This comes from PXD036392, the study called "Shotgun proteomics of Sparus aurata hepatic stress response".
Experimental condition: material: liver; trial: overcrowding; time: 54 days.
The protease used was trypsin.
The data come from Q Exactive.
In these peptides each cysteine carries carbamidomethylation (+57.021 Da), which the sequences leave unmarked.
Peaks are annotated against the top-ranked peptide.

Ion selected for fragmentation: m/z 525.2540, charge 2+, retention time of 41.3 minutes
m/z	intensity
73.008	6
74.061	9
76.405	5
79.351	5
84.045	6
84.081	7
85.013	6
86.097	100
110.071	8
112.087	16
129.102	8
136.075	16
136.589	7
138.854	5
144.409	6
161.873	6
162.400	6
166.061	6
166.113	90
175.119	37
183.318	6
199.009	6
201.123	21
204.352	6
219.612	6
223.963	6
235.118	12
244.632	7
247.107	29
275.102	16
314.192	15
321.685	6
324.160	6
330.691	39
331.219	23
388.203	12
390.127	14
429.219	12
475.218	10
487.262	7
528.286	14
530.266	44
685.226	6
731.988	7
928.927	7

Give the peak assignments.
ion	m/z
y1	175.119
y2	331.219
y5(2+)	330.691
y6(2+)	388.203
b2	275.102
b3	390.127
y2-NH3	314.192
y3-NH3	429.219
y4-NH3	530.266
y5-H2O(2+)	321.685
a1	84.045
a2	247.107
immonium T	74.061
immonium L/I	86.097
immonium R-NH3	112.087
immonium Y	136.075

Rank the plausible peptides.
[Gln->pyro-Glu]-QYDITDRR
How sure: 95%